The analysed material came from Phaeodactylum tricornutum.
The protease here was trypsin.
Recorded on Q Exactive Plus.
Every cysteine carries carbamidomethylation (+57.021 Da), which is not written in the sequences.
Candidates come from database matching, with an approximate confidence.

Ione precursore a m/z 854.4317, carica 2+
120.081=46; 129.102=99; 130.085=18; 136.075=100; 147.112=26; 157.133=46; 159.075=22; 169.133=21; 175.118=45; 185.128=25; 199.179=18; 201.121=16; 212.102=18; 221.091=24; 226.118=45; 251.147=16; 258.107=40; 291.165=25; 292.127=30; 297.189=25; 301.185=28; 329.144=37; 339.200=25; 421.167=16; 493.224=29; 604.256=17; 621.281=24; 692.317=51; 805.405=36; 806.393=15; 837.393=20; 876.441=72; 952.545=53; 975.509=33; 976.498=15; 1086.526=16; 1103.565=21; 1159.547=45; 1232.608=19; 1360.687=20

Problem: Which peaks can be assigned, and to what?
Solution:
| m/z | ion |
|---|---|
| 136.075 | imm(Y) |
| 129.102 | y1-H2O |
| 876.441 | y9 |
| 692.317 | y7 |
| 157.133 | a2 |
| 258.107 | int EQ |
| 329.144 | int AEQ |
| 805.405 | y8 |
| 975.509 | y10 |
| 292.127 | int YGA |
| 493.224 | y5 |
| 147.112 | y1 |
| 291.165 | y3 |
| 185.128 | b2 |
| 621.281 | y6 |
| 221.091 | int YG |
| 1103.565 | y11 |
| 1232.608 | y12 |
| 130.085 | y1-NH3 |
| 604.256 | y6-NH3 |
| 421.167 | int YGAE |

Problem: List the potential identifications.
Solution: AIYGAEQVALAQSDGSK
Match confidence: 99%

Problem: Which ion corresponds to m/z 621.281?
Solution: You are looking at y6 at m/z 621.281, which corresponds to the last 6 residues (QSDGSK), charge 1+.